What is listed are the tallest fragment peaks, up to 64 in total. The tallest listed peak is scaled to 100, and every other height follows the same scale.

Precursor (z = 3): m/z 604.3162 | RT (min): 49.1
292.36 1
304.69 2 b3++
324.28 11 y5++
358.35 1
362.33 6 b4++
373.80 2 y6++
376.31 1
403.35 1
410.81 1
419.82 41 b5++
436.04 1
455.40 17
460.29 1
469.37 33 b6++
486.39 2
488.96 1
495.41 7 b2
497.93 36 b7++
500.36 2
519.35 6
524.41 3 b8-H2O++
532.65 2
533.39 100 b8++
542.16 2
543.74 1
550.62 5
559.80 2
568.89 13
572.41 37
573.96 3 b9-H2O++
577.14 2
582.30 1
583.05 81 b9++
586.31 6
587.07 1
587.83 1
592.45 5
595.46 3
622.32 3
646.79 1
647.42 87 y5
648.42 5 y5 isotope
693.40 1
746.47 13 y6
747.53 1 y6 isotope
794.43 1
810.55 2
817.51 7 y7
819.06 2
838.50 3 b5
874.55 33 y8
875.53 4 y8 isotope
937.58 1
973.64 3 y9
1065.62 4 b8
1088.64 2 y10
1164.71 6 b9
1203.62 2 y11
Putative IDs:
  [TMT6plex]-QHLDDVGAVPM[Oxidation]VER	0.99
Mods: a TMT 6/10/11-plex tag on the N-terminus and oxidation on M11
Formula: C74[13C]4H128N21[15N]O25S
Precursor error: +1.2 ppm
Explained intensity: 79%
Bond coverage: 8 of 13
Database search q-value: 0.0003
From protein: KAT8 regulatory NSL complex subunit 1 (KANSL1, Q7Z3B3)
Measured neutral mass: 1809.927 Da
Order not fixed by the main ion series: Q1-H2, P10-R14

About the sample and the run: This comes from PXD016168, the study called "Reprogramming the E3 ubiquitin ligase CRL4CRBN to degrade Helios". organism=Homo sapiens. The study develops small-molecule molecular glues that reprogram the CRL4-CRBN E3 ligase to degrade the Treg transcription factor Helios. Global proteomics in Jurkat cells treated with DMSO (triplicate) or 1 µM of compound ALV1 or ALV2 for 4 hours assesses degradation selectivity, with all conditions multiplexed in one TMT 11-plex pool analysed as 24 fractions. Proteolysis: trypsin. The spectra come from Orbitrap Fusion Lumos, and fragmentation was by CID. Fragment masses are of low resolution, good to about 0.5 m/z.